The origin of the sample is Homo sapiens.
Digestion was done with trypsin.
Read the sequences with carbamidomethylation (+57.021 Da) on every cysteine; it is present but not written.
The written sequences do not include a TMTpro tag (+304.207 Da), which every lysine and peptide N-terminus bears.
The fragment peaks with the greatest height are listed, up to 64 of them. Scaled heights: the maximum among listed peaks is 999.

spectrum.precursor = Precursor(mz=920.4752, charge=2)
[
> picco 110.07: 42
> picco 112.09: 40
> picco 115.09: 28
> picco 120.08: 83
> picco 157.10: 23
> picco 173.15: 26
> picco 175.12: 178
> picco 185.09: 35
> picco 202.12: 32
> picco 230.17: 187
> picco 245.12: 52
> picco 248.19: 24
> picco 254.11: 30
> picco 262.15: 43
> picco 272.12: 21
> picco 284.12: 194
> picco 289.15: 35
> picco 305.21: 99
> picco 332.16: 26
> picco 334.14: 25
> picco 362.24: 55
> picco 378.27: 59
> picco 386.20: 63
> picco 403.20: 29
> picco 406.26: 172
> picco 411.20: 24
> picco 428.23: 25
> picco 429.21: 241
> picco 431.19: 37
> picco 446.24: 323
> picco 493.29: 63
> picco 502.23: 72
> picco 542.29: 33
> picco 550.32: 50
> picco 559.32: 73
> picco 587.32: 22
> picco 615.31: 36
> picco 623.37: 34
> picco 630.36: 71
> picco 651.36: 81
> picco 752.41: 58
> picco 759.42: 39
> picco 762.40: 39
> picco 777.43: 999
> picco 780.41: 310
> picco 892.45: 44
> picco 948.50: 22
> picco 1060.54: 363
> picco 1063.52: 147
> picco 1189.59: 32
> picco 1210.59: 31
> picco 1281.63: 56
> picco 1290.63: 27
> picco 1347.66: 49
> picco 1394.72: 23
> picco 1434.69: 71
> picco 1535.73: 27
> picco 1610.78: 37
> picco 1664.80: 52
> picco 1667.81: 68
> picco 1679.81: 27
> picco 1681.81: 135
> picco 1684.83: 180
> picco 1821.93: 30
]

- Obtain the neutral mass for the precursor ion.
  That works out to 1838.936 Da: (m/z − 1.00728) × 2.

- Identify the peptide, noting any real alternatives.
  TSGTEPADFALPSSR
Match probability: 0.99
Lower-ranked matches: none

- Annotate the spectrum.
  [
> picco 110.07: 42 ?
> picco 112.09: 40 imm R-NH3
> picco 115.09: 28 ?
> picco 120.08: 83 imm F
> picco 157.10: 23 internal PS-CO
> picco 173.15: 26 ?
> picco 175.12: 178 y1
> picco 185.09: 35 internal PS
> picco 202.12: 32 ?
> picco 230.17: 187 ?
> picco 245.12: 52 y2-NH3
> picco 248.19: 24 ?
> picco 254.11: 30 internal PSS-H2O
> picco 262.15: 43 y2
> picco 272.12: 21 internal PSS
> picco 284.12: 194 internal PAD
> picco 289.15: 35 ?
> picco 305.21: 99 cleaved tag
> picco 332.16: 26 y3-NH3
> picco 334.14: 25 internal ADF
> picco 362.24: 55 ?
> picco 378.27: 59 a1
> picco 386.20: 63 ?
> picco 403.20: 29 ?
> picco 406.26: 172 b1
> picco 411.20: 24 ?
> picco 428.23: 25 y4-H2O
> picco 429.21: 241 y4-NH3
> picco 431.19: 37 internal PADF
> picco 446.24: 323 y4
> picco 493.29: 63 b2
> picco 502.23: 72 internal PADFA
> picco 542.29: 33 y5-NH3
> picco 550.32: 50 b3
> picco 559.32: 73 y5
> picco 587.32: 22 ?
> picco 615.31: 36 internal PADFAL
> picco 623.37: 34 a4
> picco 630.36: 71 y6
> picco 651.36: 81 b4
> picco 752.41: 58 a5
> picco 759.42: 39 y7-H2O
> picco 762.40: 39 b5-H2O
> picco 777.43: 999 y7
> picco 780.41: 310 b5
> picco 892.45: 44 y8
> picco 948.50: 22 b7
> picco 1060.54: 363 y10
> picco 1063.52: 147 b8
> picco 1189.59: 32 y11
> picco 1210.59: 31 b9
> picco 1281.63: 56 b10
> picco 1290.63: 27 y12
> picco 1347.66: 49 y13
> picco 1394.72: 23 b11
> picco 1434.69: 71 y14
> picco 1535.73: 27 ?
> picco 1610.78: 37 ?
> picco 1664.80: 52 ?
> picco 1667.81: 68 ?
> picco 1679.81: 27 ?
> picco 1681.81: 135 ?
> picco 1684.83: 180 ?
> picco 1821.93: 30 ?
]

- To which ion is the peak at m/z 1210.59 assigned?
  m/z 1210.59 is due to b9, that is, the first 9 residues (TSGTEPADF), charge 1+.

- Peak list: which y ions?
  y1, y2, y4, y5, y6, y7, y8, y10, y11, y12, y13 and y14.